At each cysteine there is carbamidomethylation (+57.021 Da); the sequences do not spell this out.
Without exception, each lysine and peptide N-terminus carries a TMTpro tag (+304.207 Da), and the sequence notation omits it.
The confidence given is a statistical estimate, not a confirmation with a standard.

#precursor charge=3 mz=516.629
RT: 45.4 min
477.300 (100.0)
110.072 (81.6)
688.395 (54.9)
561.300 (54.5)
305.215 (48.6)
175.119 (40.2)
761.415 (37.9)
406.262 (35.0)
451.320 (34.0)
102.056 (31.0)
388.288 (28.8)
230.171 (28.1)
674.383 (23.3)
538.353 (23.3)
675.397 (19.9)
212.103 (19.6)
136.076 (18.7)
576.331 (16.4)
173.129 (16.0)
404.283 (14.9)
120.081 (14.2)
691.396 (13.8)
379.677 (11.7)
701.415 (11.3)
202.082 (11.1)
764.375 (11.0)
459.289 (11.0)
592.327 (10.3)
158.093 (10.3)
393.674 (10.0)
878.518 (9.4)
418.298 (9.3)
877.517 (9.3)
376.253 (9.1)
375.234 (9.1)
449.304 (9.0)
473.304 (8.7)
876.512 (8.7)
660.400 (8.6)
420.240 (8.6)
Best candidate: TAPNVSLGETVR, probability 99%
PTMs: only the fixed ones; Molecular formula: C60[13C]7H115N17[15N]2O22; Theoretical neutral mass: 1546.8640 Da; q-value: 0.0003; Neutral mass: 1546.865 Da
Interpreted peaks: y1 = 175.119; y3 = 375.234; y5 = 561.300; y6 = 674.383; y7 = 761.415; b1 = 406.262; b2 = 477.300; b4 = 688.395; y1-NH3 = 158.093; b2-H2O = 459.289; a2 = 449.304; a4 = 660.400; int. PN = 212.103; Imm-E = 102.056; intact tag = 305.215

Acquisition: The sample was prepared from Arabidopsis thaliana. Conditions of this sample: material: seedlings; medium: MS solid medium. The digest was prepared with trypsin. Instrument: Q Exactive HF; fragmentation: HCD.